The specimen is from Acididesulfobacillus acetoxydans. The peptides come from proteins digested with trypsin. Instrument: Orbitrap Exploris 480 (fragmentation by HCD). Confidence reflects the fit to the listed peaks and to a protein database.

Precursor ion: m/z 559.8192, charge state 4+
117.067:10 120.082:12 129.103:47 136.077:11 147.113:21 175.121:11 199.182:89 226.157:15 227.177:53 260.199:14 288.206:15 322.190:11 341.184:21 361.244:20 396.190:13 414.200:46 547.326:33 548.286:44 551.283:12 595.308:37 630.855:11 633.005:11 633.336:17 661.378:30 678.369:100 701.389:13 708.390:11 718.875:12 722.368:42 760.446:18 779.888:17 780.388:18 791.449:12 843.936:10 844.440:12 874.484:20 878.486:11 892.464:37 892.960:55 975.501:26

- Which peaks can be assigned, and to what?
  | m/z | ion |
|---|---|
| 175.121 | y1 +R |
| 288.206 | y2 +I |
| 548.286 | y4 +ME |
| 661.378 | y5 +I |
| 760.446 | y6 +V |
| 874.484 | y7 +N |
| 722.368 | y12^2 |
| 779.888 | y13^2 +D |
| 843.936 | y14^2 +K |
| 892.464 | y15^2 +P |
| 595.308 | y15^3 |
| 633.005 | y16^3 +L |
| 708.390 | y18^3 +LL |
| 227.177 | b2 +IL |
| 322.190 | y5-18^2 |
| 199.182 | a2 |
| 226.157 | int. PK |
| 341.184 | int. PKD |
| 633.336 | y16^3 M+1 |
| 780.388 | y13^2 M+1 |
| 844.440 | y14^2 M+1 |
| 892.960 | y15^2 M+1 |

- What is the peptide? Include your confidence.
  ILLLPKDPNDDKNVIMEIR (prob. 0.99)

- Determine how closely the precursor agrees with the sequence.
  We calculate m/z 559.8147, so the error is +8.0 ppm.

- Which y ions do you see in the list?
  y1, y2, y4, y5, y6, y7, y12, y13, y14, y15, y16 and y18.

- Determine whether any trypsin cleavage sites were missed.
  Missed cleavages: 2; C-terminal to K6 and K12.

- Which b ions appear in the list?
  b2.